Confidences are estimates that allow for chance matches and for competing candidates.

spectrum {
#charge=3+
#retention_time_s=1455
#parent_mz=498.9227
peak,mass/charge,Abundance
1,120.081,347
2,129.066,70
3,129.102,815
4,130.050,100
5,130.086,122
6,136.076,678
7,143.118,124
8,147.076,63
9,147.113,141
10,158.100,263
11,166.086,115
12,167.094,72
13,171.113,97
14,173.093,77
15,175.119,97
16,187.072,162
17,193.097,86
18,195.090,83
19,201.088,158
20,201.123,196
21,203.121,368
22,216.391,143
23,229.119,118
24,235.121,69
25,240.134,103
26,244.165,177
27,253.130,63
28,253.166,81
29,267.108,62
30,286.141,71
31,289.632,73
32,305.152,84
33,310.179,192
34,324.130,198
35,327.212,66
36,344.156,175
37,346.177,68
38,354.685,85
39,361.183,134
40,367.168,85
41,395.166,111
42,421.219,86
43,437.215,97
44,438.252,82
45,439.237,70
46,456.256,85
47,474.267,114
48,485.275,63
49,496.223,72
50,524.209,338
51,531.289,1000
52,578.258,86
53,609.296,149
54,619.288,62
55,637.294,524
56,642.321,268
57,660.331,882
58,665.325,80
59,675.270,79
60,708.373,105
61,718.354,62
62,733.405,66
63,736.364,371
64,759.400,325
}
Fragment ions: int GL-CO 143.118; int GL 171.113; a2 173.093; y2-H2O 187.072; b2 201.088; int VE-CO 201.123; int VE 229.119; int HE 267.108; int VEG 286.141; int EGH 324.130; int GLR 327.212; y3-NH3 344.156; y3 361.183; b4 395.166; int GHEL 437.215; y4-H2O 456.256; y4 474.267; b5 524.209; y5 531.289; a6 609.296; b6-H2O 619.288; b6 637.294; y6-H2O 642.321; y6 660.331; a7 708.373; b7-H2O 718.354; b7 736.364; y7 759.400
Match: AEGHELVVEGLREG
Confidence: very high
Calculated monoisotopic mass: 1493.7474 Da | Share of listed intensity explained: 54% | Bond coverage: 9 of 13 | Source protein: Rab GDP dissociation inhibitor (AA0117_g1274, A0A177DZI0) | Protein positions: 446-459 | Measured neutral mass: 1493.746 Da | Specificity: one end was not made by the enzyme | Residues whose order the peaks leave open: A1-E2, G3-H4, R12-G14

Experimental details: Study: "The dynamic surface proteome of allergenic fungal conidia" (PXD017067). The study profiles surface-exposed and secreted proteins of allergenic fungal conidia by trypsin shaving, comparing the Aspergillus fumigatus surface proteome across growth temperatures and germination stages, and extends the comparison to Alternaria alternata, Penicillium rubens and Cladosporium herbarum. The sample: organism: Alternaria alternata; material: resting conidia. Digestion enzyme: trypsin. MS used: Q Exactive.